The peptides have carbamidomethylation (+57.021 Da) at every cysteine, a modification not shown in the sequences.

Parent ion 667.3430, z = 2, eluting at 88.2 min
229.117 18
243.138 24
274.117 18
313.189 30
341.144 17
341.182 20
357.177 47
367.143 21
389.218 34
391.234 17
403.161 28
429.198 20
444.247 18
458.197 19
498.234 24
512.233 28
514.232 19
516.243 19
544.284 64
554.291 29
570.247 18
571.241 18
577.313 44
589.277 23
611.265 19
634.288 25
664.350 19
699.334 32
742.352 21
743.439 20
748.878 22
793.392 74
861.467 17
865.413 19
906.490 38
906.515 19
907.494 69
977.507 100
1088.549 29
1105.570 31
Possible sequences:
1. DLQALESWMLK [99%]
Modifications: none | Monoisotopic mass: 1332.6748 Da | Error: -2.5 ppm | Matched intensity: 49% | Bonds covered: 7 of 10 | Precursor neutral mass: 1332.671 Da
Labelled peaks:
977.507	y8
793.392	y6
544.284	y9-H2O 2+
357.177	b3
577.313	y4
906.490	y7
1105.570	y9
313.189	internal LQA
1088.549	y9-NH3
403.161	internal ESW
664.350	y5
516.243	internal LESW
229.117	b2
274.117	internal SW
391.234	y3

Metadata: Protein cleavage by trypsin. MS/MS acquired on timsTOF Pro.